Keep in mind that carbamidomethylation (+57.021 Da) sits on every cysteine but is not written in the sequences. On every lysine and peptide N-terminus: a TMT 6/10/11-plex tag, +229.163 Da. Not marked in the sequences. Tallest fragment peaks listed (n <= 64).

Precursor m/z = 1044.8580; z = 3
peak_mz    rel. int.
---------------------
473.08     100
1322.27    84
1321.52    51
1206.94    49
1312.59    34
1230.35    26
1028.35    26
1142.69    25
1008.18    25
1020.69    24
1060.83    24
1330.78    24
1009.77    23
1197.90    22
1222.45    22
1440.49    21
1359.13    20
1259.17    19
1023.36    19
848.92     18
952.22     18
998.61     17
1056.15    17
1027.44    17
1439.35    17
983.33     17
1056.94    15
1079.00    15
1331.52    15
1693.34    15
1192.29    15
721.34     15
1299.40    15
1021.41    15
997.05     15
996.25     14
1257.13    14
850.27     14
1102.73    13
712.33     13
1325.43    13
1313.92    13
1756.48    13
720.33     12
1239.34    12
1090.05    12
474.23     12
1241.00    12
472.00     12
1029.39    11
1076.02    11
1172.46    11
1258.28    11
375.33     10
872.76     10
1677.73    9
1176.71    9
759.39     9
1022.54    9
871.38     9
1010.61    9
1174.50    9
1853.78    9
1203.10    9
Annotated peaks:
473.08	y2
1321.52	b22-18^2
1206.94	b20^2
1230.35	y20^2
1330.78	b22^2
1331.52	y22^2
721.34	y4
1257.13	b21^2
850.27	y5
474.23	y2 isotope
1172.46	b8
Likeliest peptide: ELDSQQQNGPIDAENSQAQETFPK [strong]
Molecular formula: C127[13C]8H212N34[15N]2O49; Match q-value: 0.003; Source protein: Telomerase-binding protein EST1A (Smg6, P61406); Measured neutral mass: 3131.552 Da

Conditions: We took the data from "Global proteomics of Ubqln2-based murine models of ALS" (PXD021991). Organisms in this study: Homo sapiens and Mus musculus. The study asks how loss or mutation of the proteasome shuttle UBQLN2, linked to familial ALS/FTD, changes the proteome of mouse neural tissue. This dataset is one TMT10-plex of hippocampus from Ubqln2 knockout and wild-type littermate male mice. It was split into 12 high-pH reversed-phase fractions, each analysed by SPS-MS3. Conditions of this sample: material: hippocampus; tmt channels: Ubqln2 knockout and wild type littermates mixed; method: TMT10-plex SPS-MS3, Orbitrap Fusion; fraction: 6. enzyme=trypsin. Fragment ions were generated by CID. The fragment scans are low resolution (about ±0.5 m/z).